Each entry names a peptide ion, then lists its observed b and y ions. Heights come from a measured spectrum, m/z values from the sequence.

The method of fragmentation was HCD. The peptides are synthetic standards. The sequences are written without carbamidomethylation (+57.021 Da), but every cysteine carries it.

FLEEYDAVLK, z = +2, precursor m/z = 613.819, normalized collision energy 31
147.113 10 y_1
260.197 16 y_2
261.160 36 b_2
354.700 2 y_6(2+)
359.265 10 y_3
390.202 6 b_3
430.302 16 y_4
519.245 2 b_4
540.285 2 y_9(2+)
545.329 12 y_5
708.393 27 y_6
837.435 31 y_7
966.478 100 y_8
1079.562 19 y_9

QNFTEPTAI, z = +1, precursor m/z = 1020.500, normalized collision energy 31
132.102 2 y_1
203.139 8 y_2
243.109 43 b_2
304.187 9 y_3
390.177 34 b_3
401.239 100 y_4
491.225 12 b_4
530.282 4 y_5
620.267 16 b_5
631.330 2 y_6
889.405 4 b_8

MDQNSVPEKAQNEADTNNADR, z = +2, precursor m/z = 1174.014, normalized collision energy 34
175.119 26 y_1
247.075 7 b_2
290.146 4 y_2
361.183 6 y_3
375.133 17 b_3
475.226 5 y_4
489.176 12 b_4
576.208 19 b_5
589.269 8 y_5
675.277 3 b_6
690.317 53 y_6
723.832 9 y_13(2+)
805.344 14 y_7
836.880 38 y_15(2+)
876.381 18 y_8
886.414 7 y_16(2+)
1005.423 9 y_9
1050.981 4 y_19(2+)
1119.466 20 y_10
1247.525 20 y_11
1318.562 38 y_12
1446.657 13 y_13
1471.648 3 b_13
1575.699 5 y_14
1672.752 100 y_15